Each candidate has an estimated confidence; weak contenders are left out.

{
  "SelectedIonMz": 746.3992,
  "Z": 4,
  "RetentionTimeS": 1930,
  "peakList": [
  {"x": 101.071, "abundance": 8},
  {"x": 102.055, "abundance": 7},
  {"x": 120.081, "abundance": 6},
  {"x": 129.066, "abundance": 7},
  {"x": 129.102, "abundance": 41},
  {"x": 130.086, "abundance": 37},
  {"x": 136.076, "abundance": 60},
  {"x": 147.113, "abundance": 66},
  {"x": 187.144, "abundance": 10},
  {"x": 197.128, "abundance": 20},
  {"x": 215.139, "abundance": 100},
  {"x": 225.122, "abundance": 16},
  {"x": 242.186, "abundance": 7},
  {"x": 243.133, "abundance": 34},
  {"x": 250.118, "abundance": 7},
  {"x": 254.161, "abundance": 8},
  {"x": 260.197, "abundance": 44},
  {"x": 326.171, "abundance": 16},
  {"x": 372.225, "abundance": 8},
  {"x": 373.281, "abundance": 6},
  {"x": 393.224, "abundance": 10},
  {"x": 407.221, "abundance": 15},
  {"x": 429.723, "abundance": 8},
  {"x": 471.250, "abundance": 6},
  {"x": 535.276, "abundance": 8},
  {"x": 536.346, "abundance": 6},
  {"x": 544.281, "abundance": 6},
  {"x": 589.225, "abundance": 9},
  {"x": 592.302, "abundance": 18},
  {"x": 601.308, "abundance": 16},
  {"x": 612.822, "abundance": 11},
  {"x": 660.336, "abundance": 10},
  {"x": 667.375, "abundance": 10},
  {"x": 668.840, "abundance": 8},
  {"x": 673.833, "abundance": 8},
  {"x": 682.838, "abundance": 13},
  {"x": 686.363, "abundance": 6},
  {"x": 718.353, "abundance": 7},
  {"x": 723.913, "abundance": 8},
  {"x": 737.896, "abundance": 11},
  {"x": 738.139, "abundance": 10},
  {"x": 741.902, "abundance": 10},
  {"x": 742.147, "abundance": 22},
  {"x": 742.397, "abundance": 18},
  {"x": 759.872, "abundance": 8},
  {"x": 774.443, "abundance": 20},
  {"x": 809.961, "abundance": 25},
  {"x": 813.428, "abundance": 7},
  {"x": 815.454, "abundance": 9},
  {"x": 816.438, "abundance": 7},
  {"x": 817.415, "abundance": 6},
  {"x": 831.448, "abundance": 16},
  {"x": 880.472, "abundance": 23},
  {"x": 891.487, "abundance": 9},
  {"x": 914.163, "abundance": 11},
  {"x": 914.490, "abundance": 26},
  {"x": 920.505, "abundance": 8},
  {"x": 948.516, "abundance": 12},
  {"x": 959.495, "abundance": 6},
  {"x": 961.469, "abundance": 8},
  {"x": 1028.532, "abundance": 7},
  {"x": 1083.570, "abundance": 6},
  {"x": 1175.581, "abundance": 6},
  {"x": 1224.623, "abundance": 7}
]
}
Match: ELTPRPHAGQNYATISGLRPGTEYIIK, 0.99
Chemical formula: C133H212N38O40
Calculated mass: 2981.5723 Da
Cleavages seen: 15 of 26
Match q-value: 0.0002
Precursor neutral mass: 2981.568 Da
Order not shown by the fragments: E1-L2, P4-H7, A8-G9, S16-R19, P20-E23
Peak identities: 147.113 y1+; 260.197 y2+; 373.281 y3+; 187.144 y3++; 536.346 y4+; 920.505 y8+; 667.375 y12++; 723.913 y13++; 774.443 y14++; 809.961 y15++; 891.487 y16++; 948.516 y17++; 880.472 y24+++; 914.163 y25+++; 243.133 b2+; 831.448 b7+; 959.495 b9+; 544.281 b10++; 601.308 b11++; 682.838 b12++; 718.353 b13++; 129.102 y1-H2O+; 130.086 y1-NH3+; 242.186 y2-H2O+; 225.122 b2-H2O+; 326.171 b3-H2O+; 813.428 b7-H2O+; 407.221 b7-H2O++; 471.250 b9-H2O++; 535.276 b10-H2O++; 592.302 b11-H2O++; 673.833 b12-H2O++; 759.872 b14-H2O++; 102.055 a1+; 215.139 a2+; 741.902 precursor-H2O++++; 742.147 precursor-NH3++++; 129.066 internal AG; 254.161 internal PR; 101.071 imm Q; 136.076 imm Y; 742.397 precursor-NH3++++ 13C; 914.490 y25+++ 13C

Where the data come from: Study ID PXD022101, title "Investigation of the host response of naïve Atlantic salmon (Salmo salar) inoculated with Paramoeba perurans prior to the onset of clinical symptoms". The sample material stems from Salmo salar. Naive Atlantic salmon were challenged with the amoeba Paramoeba perurans, the cause of amoebic gill disease, and gill and serum were sampled from unchallenged controls and at 2, 3, 4, 7, 9, 11 and 14 days post-inoculation (four fish per timepoint). Label-free proteomics compared each timepoint with naive controls to characterise the early host immune response. This deposit holds serum runs only. Sample details: material: blood serum. Cleaved with trypsin. MS2 spectra: HCD, acquired on Q Exactive.